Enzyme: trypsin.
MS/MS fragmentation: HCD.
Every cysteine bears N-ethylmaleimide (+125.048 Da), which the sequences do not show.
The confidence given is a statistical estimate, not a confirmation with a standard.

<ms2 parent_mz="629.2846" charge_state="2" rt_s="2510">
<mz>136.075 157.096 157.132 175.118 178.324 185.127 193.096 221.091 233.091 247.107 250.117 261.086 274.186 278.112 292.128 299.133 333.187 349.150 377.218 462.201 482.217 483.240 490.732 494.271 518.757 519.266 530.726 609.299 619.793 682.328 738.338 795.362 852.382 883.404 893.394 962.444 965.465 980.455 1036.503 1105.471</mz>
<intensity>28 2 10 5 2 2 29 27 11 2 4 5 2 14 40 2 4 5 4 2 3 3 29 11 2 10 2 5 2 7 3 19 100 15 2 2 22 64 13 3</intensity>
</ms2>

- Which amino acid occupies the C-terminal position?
  R, arginine.

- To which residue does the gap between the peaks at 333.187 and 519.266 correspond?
  Gap of 186.079 observed, consistent with residue mass 186.079 for tryptophan (W).

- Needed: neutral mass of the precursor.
  1256.555 Da, which is the difference m/z − 1.00728 multiplied by 2.

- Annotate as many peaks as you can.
  y1 175.118
y3 333.187
y4 519.266
y5 682.328
y7 883.404
y8 980.455
y8^2+ 490.732
b2 278.112
b4 462.201
y8-H2O 962.444
y8-NH3^2+ 482.217
b2-NH3 261.086
a2 250.117
internal NPS 299.133
imm(Y) 136.075

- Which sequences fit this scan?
  YNPSNYWTGR
How sure: very strong

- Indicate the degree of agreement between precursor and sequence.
  The error is -2.2 ppm relative to the theoretical m/z of 629.2860.

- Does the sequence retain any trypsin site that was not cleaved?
  No missed sites.

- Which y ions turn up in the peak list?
  y1, y3, y4, y5, y7 and y8.